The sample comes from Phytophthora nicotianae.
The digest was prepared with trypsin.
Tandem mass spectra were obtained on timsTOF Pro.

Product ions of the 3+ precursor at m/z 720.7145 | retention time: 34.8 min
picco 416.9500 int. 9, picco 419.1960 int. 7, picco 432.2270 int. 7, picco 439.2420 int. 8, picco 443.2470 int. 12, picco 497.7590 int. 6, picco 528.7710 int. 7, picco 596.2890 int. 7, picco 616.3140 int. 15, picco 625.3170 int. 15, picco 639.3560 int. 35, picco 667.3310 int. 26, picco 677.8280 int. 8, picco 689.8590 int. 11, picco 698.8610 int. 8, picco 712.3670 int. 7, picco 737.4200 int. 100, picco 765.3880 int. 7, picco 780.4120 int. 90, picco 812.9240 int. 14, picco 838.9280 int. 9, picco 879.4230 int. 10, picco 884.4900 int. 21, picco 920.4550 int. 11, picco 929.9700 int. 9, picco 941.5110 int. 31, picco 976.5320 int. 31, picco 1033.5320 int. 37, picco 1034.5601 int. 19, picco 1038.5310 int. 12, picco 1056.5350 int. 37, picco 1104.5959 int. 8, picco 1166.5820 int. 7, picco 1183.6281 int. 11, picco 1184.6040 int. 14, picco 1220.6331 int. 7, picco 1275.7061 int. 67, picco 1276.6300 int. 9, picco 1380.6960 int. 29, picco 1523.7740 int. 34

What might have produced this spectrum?
AIVHDMLPVGADGFVTAYVGK [0.99]

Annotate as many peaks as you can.
737.4200: y7 | 884.4900: y8 | 941.5110: y9 | 1056.5350: y10 | 528.7710: y10^2+ | 1184.6040: y12 | 1380.6960: y14 | 812.9240: y16^2+ | 667.3310: b6 | 780.4120: b7 | 439.2420: b8^2+ | 976.5320: b9 | 1033.5320: b10 | 1104.5959: b11 | 1276.6300: b13 | 712.3670: b14^2+ | 1038.5310: y10-H2O | 1166.5820: y12-H2O | 929.9700: y18-H2O^2+ | 838.9280: b17-H2O^2+ | 920.4550: b18-H2O^2+ | 419.1960: internal DGFV

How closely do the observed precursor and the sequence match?
Calculation gives m/z 720.7101, hence an error of +6.1 ppm.

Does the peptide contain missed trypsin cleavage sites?
The peptide contains none.

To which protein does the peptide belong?
Uncharacterized protein (AM587_10008044, A0A0W8BV22), residues 481 to 501; the same sequence is also encoded elsewhere (other genes: 4).

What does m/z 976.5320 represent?
The peak at m/z 976.5320 is assigned to b9, which represents the first 9 residues (AIVHDMLPV), charge 1+.